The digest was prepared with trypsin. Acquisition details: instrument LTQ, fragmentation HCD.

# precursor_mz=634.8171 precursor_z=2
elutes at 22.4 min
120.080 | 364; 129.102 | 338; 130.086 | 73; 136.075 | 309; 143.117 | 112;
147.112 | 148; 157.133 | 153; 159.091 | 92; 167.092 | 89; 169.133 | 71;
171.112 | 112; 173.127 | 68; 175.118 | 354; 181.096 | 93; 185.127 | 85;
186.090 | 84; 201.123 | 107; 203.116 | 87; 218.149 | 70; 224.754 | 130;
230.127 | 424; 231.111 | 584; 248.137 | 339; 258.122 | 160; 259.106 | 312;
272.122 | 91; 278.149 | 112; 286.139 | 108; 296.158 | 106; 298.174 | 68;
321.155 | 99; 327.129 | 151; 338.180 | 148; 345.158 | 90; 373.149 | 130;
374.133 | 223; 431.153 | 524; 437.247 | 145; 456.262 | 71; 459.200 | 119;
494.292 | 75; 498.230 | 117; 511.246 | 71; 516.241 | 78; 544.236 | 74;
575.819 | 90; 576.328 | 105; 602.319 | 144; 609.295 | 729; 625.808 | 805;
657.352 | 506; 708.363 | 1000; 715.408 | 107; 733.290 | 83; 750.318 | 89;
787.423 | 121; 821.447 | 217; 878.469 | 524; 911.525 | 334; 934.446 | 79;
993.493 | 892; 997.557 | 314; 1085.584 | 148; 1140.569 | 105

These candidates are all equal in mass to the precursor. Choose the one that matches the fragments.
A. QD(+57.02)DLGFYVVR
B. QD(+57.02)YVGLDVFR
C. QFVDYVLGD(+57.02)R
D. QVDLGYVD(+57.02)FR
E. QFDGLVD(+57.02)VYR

E, that is, QFDGLVD(+57.02)VYR. A count of matched b and y ions gives 2 for A, 2 for B, 3 for C, 2 for D and 9 for E.

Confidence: good
Interpreted peaks: imm. F (120.080); imm. Y (136.075); internal GL-CO (143.117); internal GL (171.112); y1 (175.118); a2 (248.137); b2-H2O (258.122); b2-NH3 (259.106); internal VD(+57.02) (272.122); internal DGL (286.139); y2-NH3 (321.155); y2 (338.180); b3-H2O (373.149); b3-NH3 (374.133); b4-NH3 (431.153); y3 (437.247); b5-NH3 (544.236); y4 (609.295); precursor-H2O²⁺ (625.808); y5 (708.363); y6 (821.447); y7 (878.469); y8 (993.493); y9 (1140.569)